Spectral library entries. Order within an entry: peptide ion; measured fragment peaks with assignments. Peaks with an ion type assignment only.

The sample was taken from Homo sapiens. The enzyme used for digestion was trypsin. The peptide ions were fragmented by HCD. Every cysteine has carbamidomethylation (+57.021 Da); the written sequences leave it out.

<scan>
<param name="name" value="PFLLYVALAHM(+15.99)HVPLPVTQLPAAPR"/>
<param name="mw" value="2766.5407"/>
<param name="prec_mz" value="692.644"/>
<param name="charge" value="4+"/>
<mz>120.081 141.102 169.097 169.134 175.119 183.149 197.129 211.145 217.134 230.114 240.134 245.129 255.145 256.153 272.172 280.166 298.176 326.182 343.209 358.213 407.266 414.246 426.235 443.304 471.298 494.274 511.299 606.365 624.384 634.360 705.368 733.435 735.421 752.442 754.910 755.411 804.469 853.490 859.979 860.481 1049.610 1508.813</mz>
<rel_int>2 3 4 9 5 6 5 3 9 4 3 10 10 12 4 12 3 2 5 9 2 14 4 2 3 3 100 2 9 3 4 2 2 4 3 4 2 5 3 4 2 4</rel_int>
<assignment>"F immonium" "internal-PA-CO" "internal-PA" "internal-VP-CO" "y1" "internal-PL-CO" "internal-VP" "internal-PL" "a2" "internal-TQ" "internal-PAA" "b2" "y2-NH3" "y5(2+)" "y2" "internal-PVT-H2O" "internal-PVT" "y3-NH3" "y3" "b3" "internal-VPLP" "y4" "internal-PVTQ" "a4" "b4" "y5-NH3" "y5" "a5" "y6" "b5" "b12(2+)" "b6" "y7-NH3" "y7" "b13(2+)" "b13(2+) M+1" "b7" "y8" "b15(2+)" "b15(2+) M+1" "y10" "b13"</assignment>
</scan>
Match confidence: almost certain, 99%

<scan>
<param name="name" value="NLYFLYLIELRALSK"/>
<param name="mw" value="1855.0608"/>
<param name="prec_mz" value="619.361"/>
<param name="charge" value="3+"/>
<mz>120.081 129.102 130.086 136.076 147.113 200.139 216.134 228.134 233.165 234.145 249.159 261.160 277.154 283.144 311.139 373.186 374.169 390.238 391.197 418.267 424.222 465.293 521.835 537.306 574.367 603.366 659.907 687.450 733.442 798.486 814.974 816.492 911.567 912.553 929.577 1042.661 1205.725 1318.809</mz>
<rel_int>20 6 4 61 4 100 3 16 13 10 24 11 18 34 28 6 5 5 17 4 21 4 7 5 7 17 12 22 14 5 14 30 3 3 38 27 20 6</rel_int>
<assignment>"F immonium" "y1-H2O" "y1-NH3" "Y immonium" "y1" "a2" "y2-H2O" "b2" "internal-FL-CO" "y2" "internal-LY-CO" "internal-FL" "internal-LY" "internal-YF-CO" "internal-YF" "b3-H2O" "b3-NH3" "internal-LYL" "b3" "y4" "internal-LYF" "y8(2+)" "y9(2+)" "internal-LYFL" "y5" "y10(2+)" "y11(2+)" "y6" "y12(2+)" "y7-H2O" "y13(2+)" "y7" "y8-H2O" "y8-NH3" "y8" "y9" "y10" "y11"</assignment>
</scan>
Match confidence: almost certain, 99%

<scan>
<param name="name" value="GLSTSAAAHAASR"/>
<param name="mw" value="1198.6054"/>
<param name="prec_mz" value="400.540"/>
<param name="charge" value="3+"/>
<mz>110.071 143.081 143.117 159.076 161.091 171.076 171.112 175.118 189.086 209.103 230.112 271.144 280.138 306.663 333.187 342.181 351.173 377.698 404.224 421.216 541.282 612.318 683.357 754.391 841.422</mz>
<rel_int>18 16 100 4 5 14 16 10 7 5 5 28 3 7 16 10 4 5 51 11 44 32 33 16 16</rel_int>
<assignment>"H immonium" "internal-AA" "a2" "internal-SA" "internal-ST-CO" "internal-ST-H2O" "b2" "y1" "internal-ST" "internal-AH" "internal-SAA" "y5(2+)" "internal-AAH" "y6(2+)" "y3" "y7(2+)" "internal-AAAH" "y8(2+)" "y4" "y9(2+)" "y5" "y6" "y7" "y8" "y9"</assignment>
</scan>
Match confidence: almost certain, 99%

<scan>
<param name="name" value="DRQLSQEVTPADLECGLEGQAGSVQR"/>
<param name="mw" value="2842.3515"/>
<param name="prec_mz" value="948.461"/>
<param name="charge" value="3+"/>
<mz>284.125 303.178 331.145 385.170 397.209 402.246 489.279 513.282 526.253 546.300 617.339 728.371 745.399 802.418 857.409 931.461 956.482 1029.537 1039.522 1040.513 1044.552 1057.530 1101.565 1225.614 1261.596 1340.648 1390.634 1582.780 1786.838</mz>
<rel_int>40 17 9 12 9 11 18 13 21 47 43 19 20 100 37 71 51 15 18 10 12 100 40 11 39 21 19 17 9</rel_int>
<assignment>"internal-PAD" "y2" "internal-CGL" "internal-TPAD" "internal-PADL" "y3" "y4" "b4" "internal-PADLE" "y5" "y6" "b6" "y7" "y8" "b7" "y9" "b8" "a9" "b9-H2O" "b9-NH3" "y10" "b9" "y11" "b11" "y12" "b12" "y13" "b14" "y17"</assignment>
</scan>
Match confidence: almost certain, 99%